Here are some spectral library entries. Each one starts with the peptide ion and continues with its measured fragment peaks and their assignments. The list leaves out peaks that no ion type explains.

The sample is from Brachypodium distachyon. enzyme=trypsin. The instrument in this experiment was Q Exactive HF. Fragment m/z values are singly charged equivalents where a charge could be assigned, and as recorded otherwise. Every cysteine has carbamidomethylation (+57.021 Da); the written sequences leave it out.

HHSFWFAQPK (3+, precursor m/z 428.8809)
Mz 110.072 Int 41 = imm H
Mz 120.081 Int 100 = imm F
Mz 129.102 Int 52 = y1-18
Mz 130.087 Int 10 = y1-17
Mz 147.113 Int 16 = y1
Mz 159.092 Int 47 = imm W
Mz 226.155 Int 10 = y2-18
Mz 244.166 Int 52 = y2
Mz 275.125 Int 25 = b2
Mz 355.198 Int 6 = y3-17
Mz 362.157 Int 5 = b3
Mz 443.258 Int 9 = y4
Mz 590.327 Int 16 = y5
How sure: secure

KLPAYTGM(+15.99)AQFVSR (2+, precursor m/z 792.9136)
Mz 136.076 Int 18 = imm Y
Mz 175.119 Int 15 = y1
Mz 224.176 Int 9 = b2-18
Mz 225.159 Int 4 = b2-17
Mz 242.186 Int 21 = b2
Mz 262.150 Int 18 = y2
Mz 282.180 Int 5 = int LPA
Mz 332.160 Int 50 = int PAY
Mz 361.219 Int 9 = y3
Mz 433.208 Int 12 = int PAYT
Mz 508.284 Int 10 = y4
Mz 663.316 Int 6 = y12-18^2
Mz 707.383 Int 6 = y6
Mz 847.435 Int 14 = y8-64
Mz 911.446 Int 31 = y8
Mz 948.486 Int 20 = y9-64
Mz 1012.480 Int 30 = y9
Mz 1111.553 Int 18 = y10-64
Mz 1175.545 Int 26 = y10
Mz 1246.596 Int 9 = y11
Mz 1279.640 Int 42 = y12-64
Mz 1343.643 Int 100 = y12
How sure: secure

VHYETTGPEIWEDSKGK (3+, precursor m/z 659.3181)
Mz 110.072 Int 27 = imm H
Mz 129.102 Int 64 = y1-18
Mz 130.087 Int 10 = y1-17
Mz 136.076 Int 31 = imm Y
Mz 147.113 Int 17 = y1
Mz 159.092 Int 32 = imm W
Mz 204.134 Int 38 = y2
Mz 237.135 Int 39 = b2
Mz 284.123 Int 12 = int GPE
Mz 340.187 Int 10 = int PEI
Mz 400.198 Int 12 = b3
Mz 419.262 Int 13 = y4
Mz 529.240 Int 13 = b4
Mz 534.290 Int 24 = y5
Mz 663.330 Int 41 = y6
Mz 770.348 Int 21 = b7-18
Mz 788.355 Int 32 = b7
Mz 849.409 Int 100 = y7
Mz 962.490 Int 21 = y8
Mz 1014.450 Int 44 = b9
Mz 1127.529 Int 12 = b10
How sure: secure